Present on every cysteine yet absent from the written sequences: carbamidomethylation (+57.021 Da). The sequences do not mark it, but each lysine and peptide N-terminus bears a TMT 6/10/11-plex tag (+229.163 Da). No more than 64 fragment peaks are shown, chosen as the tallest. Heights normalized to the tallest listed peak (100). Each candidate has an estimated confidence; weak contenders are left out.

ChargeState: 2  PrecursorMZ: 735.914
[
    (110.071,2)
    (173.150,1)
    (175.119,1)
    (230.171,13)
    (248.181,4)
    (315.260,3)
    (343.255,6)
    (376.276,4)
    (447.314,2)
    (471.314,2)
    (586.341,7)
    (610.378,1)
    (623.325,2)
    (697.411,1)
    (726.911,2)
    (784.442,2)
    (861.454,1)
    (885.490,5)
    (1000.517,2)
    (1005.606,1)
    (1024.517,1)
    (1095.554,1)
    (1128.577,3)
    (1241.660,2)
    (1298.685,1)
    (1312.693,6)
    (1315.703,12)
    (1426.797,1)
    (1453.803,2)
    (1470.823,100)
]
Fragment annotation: 230.171 (tag ion) | 315.260 (a(1)) | 343.255 (b(1)) | 376.276 (y(1)) | 447.314 (y(2)) | 471.314 (b(2)) | 586.341 (b(3)) | 610.378 (y(3)) | 697.411 (y(4)) | 726.911 (precursor-H2O++) | 784.442 (y(5)) | 861.454 (b(6)) | 885.490 (y(6)) | 1000.517 (y(7)) | 1024.517 (b(7)) | 1095.554 (b(8)) | 1128.577 (y(8)) | 1470.823 (precursor)
Sequence: LQDTSSYAK - 99%
Mods: only the fixed ones
Elemental formula: C59[13C]8H109N13[15N]2O21
Calculated mass: 1469.8132 Da
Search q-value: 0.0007
Taxon: Homo sapiens

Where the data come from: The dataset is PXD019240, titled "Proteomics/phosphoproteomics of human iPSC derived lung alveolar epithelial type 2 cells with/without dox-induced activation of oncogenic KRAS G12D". The origin of the sample is Homo sapiens. The sample was digested using trypsin. The instrument was Q Exactive HF-X. Peaks come from MaxQuant's processed lists, in which most multiply charged fragments are given as 1+.